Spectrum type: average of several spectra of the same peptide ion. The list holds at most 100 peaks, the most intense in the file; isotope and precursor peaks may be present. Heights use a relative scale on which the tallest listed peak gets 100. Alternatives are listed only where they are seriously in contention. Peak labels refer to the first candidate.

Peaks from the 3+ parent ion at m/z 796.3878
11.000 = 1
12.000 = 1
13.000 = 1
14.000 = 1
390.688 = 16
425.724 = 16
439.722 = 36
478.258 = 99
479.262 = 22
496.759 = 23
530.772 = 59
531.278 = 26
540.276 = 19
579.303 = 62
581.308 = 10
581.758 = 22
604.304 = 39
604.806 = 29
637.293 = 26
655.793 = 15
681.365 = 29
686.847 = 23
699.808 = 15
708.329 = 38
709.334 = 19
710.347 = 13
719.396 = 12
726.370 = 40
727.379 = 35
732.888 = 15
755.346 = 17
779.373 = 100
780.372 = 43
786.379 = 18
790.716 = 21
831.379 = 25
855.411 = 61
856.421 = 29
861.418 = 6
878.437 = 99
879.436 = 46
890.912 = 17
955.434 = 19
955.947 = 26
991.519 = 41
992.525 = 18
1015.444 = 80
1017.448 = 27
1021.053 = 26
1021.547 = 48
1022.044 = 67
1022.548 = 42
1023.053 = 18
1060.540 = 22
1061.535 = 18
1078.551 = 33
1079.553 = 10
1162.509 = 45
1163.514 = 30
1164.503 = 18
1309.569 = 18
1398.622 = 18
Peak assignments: y4 (478.258) | y5 (579.303) | y6 (726.370) | y7 (855.411) | y8 (1015.444) | y9 (1162.509) | y9++ (581.758) | y10 (1309.569) | y12++ (755.346) | b6 (637.293) | b7 (708.329) | b8 (779.373) | b9 (878.437) | b9++ (439.722) | b10 (991.519) | b11 (1078.551) | b13++ (686.847) | b15++ (831.379) | b17++ (955.434) | b9-NH3 (861.418) | b11-H2O (1060.540) | b11-H2O++ (530.772) | b12-H2O++ (604.304) | y4 iso1 (479.262) | b11-H2O++ iso1 (531.278) | b12-H2O++ iso1 (604.806) | b7 iso1 (709.334) | b7 iso2 (710.347) | y6 iso1 (727.379) | b8 iso1 (780.372) | y7 iso1 (856.421) | b9 iso1 (879.436) | b17++ iso1 (955.947) | b10 iso1 (992.525) | b11-H2O iso1 (1061.535) | b11 iso1 (1079.553) | y9 iso1 (1163.514) | y9 iso2 (1164.503)
Sequences that fit:
- NSAHNLAAVLSFFC[+57.0215]EFTPSFK (very high)
Elemental formula: C110H159N27O31S
Theoretical neutral mass: 2386.1416 Da
Stretches of unproven order: N1-L6, P18-K21

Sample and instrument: Origin (species): Zea mays. For these spectra the fragmentation method was CID.